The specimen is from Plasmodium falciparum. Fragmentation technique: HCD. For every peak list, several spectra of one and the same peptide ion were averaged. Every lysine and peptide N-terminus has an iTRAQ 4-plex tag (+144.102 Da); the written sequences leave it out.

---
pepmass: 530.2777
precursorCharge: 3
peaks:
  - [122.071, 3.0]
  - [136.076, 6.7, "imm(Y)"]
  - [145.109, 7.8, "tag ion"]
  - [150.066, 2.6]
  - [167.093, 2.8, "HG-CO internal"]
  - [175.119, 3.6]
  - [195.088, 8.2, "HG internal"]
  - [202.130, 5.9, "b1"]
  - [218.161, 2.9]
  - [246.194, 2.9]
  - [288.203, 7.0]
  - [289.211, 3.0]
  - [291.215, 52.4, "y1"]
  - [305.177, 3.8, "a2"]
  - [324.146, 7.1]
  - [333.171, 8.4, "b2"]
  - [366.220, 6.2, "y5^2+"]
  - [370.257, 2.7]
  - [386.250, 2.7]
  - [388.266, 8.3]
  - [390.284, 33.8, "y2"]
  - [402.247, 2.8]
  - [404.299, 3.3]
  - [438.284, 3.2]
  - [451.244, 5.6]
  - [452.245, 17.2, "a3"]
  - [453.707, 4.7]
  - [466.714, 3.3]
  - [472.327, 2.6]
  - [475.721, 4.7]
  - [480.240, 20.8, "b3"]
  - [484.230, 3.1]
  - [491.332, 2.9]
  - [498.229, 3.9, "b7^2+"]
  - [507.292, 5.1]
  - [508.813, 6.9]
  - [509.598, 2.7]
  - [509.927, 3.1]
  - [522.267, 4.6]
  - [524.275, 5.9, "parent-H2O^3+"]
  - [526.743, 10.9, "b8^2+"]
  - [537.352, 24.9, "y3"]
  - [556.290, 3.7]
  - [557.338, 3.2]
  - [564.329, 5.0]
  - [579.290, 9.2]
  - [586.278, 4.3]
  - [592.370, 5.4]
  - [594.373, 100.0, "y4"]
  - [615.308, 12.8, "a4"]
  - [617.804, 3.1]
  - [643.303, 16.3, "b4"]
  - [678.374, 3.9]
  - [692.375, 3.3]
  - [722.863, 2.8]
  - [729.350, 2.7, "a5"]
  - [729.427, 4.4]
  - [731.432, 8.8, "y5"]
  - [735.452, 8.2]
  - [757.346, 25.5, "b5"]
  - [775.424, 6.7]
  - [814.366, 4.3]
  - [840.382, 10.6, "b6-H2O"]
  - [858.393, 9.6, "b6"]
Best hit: GMFYNTHGFVK - confident
Chemical formula: C69[13C]6H109N17[15N]2O17S
Intensity explained: 70%
Residues whose order the peaks leave open: none